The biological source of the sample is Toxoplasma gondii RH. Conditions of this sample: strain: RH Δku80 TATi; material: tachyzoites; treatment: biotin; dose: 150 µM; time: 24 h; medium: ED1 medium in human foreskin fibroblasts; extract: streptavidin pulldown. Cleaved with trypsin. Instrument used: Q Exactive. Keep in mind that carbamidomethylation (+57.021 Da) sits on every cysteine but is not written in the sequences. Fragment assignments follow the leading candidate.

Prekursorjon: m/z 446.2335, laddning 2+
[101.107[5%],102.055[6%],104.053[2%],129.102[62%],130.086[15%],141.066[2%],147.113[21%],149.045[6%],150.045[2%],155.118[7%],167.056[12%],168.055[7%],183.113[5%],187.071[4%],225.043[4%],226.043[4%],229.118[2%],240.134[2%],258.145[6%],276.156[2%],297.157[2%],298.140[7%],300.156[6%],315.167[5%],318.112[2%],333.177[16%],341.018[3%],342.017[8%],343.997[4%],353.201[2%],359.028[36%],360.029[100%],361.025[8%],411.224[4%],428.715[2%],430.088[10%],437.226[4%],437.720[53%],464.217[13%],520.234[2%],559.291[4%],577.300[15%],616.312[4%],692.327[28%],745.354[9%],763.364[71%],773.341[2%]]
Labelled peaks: 147.113: y1, 276.156: y2, 333.177: y3, 464.217: y4, 577.300: y5, 692.327: y6, 763.364: y7, 315.167: b3, 559.291: b5, 616.312: b6, 745.354: b7, 129.102: y1-18, 130.086: y1-17, 258.145: y2-18, 183.113: b2-17, 297.157: b3-18, 298.140: b3-17, 411.224: b4-17, 101.107: a1, 437.226: prec-18^2, 437.720: prec-17^2, 187.071: internal AD, 229.118: internal DL, 300.156: internal ADL, 318.112: internal MGE, 102.055: imm E, 104.053: imm M
Ranking:
- KADLMGEK (almost certain, 99%)
Modified residues: none
Cleavages seen: 7 of 7
Protein match: Uncharacterized protein (BN1205_062040, V4YRN2)
Organism: Toxoplasma gondii
Neutral mass: 890.452 Da
Residues the ladder does not order: none